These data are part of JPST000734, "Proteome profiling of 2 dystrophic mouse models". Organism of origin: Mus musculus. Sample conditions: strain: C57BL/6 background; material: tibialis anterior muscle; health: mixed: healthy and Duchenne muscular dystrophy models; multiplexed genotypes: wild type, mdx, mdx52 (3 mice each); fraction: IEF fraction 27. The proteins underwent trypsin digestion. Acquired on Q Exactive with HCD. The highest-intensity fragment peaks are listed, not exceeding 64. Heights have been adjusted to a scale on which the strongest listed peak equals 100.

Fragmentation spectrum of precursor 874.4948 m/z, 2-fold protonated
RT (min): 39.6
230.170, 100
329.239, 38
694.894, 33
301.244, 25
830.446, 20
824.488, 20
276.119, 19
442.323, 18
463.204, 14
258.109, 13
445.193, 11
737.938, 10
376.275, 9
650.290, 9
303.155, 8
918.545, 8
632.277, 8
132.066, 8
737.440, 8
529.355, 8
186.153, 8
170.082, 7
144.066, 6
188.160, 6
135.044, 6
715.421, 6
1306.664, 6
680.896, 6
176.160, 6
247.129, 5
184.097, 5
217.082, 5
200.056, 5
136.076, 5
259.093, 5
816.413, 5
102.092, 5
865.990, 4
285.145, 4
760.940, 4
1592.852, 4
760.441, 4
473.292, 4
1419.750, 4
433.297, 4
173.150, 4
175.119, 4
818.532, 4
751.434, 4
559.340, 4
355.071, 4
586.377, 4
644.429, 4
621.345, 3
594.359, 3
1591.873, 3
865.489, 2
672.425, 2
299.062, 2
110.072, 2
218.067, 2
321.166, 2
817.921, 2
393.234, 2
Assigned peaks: 376.275 y1 +K[TMT6plex] | 918.545 y5 | 1306.664 y9 | 1419.750 y10 +L | 329.239 b1 +[TMT6plex]-V | 442.323 b2 +L | 529.355 b3 +S | 586.377 b4 +G | 715.421 b5 +E | 830.446 b6 +D | 672.425 y4-H2O | 301.244 a1 | 865.489 precursor-H2O^2 | 865.990 precursor-NH3^2 | 230.170 tag ion
Interpretation: [TMT6plex]-VLSGEDK[Succinyl]SNIK[TMT6plex] - very likely, 90%
Formula: C70[13C]8H132N16[15N]2O26 | Calculated mass: 1746.9769 Da | Intensity explained: 44% | Backbone bonds with an ion: 7 of 10 | Measured neutral mass: 1746.975 Da | Order taken from the database: K7-I10